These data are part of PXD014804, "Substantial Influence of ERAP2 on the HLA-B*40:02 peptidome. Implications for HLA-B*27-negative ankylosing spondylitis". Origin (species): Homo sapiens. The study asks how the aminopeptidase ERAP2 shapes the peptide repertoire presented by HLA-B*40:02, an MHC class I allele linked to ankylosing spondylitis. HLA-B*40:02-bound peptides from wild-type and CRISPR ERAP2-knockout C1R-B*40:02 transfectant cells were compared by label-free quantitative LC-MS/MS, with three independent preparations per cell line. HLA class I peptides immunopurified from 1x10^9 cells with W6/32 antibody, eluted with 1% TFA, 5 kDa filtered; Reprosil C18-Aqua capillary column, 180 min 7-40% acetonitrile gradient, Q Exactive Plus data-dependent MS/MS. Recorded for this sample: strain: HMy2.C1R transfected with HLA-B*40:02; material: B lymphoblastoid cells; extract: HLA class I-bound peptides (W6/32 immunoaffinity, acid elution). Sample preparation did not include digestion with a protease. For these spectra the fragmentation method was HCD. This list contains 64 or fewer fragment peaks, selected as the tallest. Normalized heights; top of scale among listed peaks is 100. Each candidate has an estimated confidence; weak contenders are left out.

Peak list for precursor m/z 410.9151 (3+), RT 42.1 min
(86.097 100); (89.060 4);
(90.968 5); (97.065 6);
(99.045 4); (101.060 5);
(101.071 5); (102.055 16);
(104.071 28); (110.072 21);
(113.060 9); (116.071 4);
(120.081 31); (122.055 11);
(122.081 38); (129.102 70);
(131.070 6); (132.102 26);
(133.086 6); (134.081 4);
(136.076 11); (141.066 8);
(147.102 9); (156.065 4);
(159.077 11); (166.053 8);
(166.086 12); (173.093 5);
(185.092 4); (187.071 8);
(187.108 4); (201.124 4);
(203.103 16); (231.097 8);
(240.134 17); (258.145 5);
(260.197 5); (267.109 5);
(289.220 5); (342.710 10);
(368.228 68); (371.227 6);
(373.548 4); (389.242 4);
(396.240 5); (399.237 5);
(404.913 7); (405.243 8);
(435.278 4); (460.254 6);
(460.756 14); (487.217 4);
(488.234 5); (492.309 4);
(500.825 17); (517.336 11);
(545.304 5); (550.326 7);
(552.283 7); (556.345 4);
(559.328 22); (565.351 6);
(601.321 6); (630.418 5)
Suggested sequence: TEKELLKEKI
Assignment confidence: very high, 99%
Modified residues: none
Calculated mass: 1229.7231 Da
Matched intensity: 33%
Bond coverage: 8 of 9
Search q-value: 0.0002
From protein: Coiled-coil domain-containing protein 91 (CCDC91, Q7Z6B0)
Protein positions: 264-273
Observed mass: 1229.723 Da
Ion assignments:
86.097,imm. L/I
132.102,y1
500.825,y8²⁺
203.103,a2
102.055,imm. E
517.336,y4
231.097,b2
405.243,precursor-NH3³⁺
404.913,precursor-H2O³⁺
550.326,b9²⁺
371.227,y3-H2O
601.321,b5
565.351,y9²⁺
260.197,y2
630.418,y5
488.234,b4
492.309,y8-NH3²⁺
556.345,y9-H2O²⁺
389.242,y3